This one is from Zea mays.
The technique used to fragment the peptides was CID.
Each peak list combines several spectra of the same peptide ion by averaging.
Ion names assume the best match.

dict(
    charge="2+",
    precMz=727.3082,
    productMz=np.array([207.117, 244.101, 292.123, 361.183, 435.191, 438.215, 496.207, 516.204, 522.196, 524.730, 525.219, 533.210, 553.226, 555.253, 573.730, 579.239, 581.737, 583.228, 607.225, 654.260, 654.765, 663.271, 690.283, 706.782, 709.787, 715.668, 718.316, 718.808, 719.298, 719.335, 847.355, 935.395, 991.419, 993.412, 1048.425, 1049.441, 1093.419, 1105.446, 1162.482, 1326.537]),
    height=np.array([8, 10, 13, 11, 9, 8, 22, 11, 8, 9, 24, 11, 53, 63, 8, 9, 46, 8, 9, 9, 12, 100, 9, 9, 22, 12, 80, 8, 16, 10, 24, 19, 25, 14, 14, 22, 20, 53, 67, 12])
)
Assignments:
mz,ion
361.183,y3+
555.253,y5+
718.316,y6+
847.355,y7+
991.419,y9+
496.207,y9++
1048.425,y10+
1105.446,y11+
553.226,y11++
1162.482,y12+
581.737,y12++
663.271,y13++
292.123,b3+
607.225,b8+
1093.419,b12+
516.204,y10-NH3++
654.260,y13-H2O++
654.765,y13-NH3++
690.283,y14-NH3++
579.239,a8+
Best candidate: GAYGGGGSEYGHEGR
Reliability: 0.99
Close rivals: none in contention
Modified residues: none
Molecular formula: C60H84N20O23
Calculated monoisotopic mass: 1452.6018 Da
Cleavages seen: 9 of 14
Residues the ladder does not order: G1-A2, G7-S8, G11-H12, E13-R15